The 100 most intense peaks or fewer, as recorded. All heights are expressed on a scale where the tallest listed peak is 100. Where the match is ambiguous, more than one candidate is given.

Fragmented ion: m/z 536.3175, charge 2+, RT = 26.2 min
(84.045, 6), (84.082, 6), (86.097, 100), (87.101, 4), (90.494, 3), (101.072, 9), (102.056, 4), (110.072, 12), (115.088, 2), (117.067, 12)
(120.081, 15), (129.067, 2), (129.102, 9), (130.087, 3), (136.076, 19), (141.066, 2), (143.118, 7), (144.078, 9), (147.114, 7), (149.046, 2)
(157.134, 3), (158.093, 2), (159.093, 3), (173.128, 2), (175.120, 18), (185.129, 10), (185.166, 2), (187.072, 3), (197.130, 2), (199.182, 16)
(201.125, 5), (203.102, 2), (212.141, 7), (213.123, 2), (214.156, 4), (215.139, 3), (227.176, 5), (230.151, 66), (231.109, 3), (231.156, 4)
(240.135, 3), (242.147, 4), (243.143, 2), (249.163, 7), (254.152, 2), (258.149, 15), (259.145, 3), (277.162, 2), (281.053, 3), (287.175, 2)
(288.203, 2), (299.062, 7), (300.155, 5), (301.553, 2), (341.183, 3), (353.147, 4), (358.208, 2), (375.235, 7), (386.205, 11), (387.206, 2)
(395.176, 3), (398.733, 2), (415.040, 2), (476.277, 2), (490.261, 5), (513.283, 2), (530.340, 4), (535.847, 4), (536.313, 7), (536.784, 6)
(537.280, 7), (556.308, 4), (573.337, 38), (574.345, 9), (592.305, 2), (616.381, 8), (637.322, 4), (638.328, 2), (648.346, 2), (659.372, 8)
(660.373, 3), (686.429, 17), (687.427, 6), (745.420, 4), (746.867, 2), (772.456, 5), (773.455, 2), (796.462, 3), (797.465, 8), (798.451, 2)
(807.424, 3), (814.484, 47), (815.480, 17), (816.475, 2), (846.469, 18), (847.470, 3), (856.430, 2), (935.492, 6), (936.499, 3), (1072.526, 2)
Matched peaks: 86.097 = Imm-L/I, 230.151 = a2, 814.484 = y7, 573.337 = y5, 175.120 = y1, 686.429 = y6, 815.480 = y7 13C, 258.149 = b2, 117.067 = a1, 386.205 = b3, 101.072 = Imm-Q, 574.345 = y5 13C, 797.465 = y7-NH3, 536.313 = precursor^2, 375.235 = y3, 687.427 = y6 13C, 84.045 = Imm-Q-NH3, 201.125 = int(TV), 300.155 = int(PTT), 231.156 = a2 13C, 87.101 = Imm-L/I 13C, 556.308 = y5-NH3, 796.462 = y7-H2O, 240.135 = b2-H2O, 476.277 = y4, 203.102 = int(TT), 173.128 = int(TV-CO), 287.175 = y5^2, 798.451 = b7, 387.206 = b3 13C, 158.093 = y1-NH3, 358.208 = a3, 398.733 = y7-H2O^2
ID: [+57.0215]-SIQLPTTVR [0.65]
Measured neutral mass: 1070.620 Da

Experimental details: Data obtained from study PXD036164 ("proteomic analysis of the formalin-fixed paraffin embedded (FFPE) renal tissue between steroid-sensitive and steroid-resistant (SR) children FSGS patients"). The analysed material came from Homo sapiens. The sample: material: kidney biopsy, formalin-fixed paraffin-embedded; clinical group: focal segmental glomerulosclerosis (children). Proteolytic enzyme: trypsin. These are HCD spectra acquired on Q Exactive HF.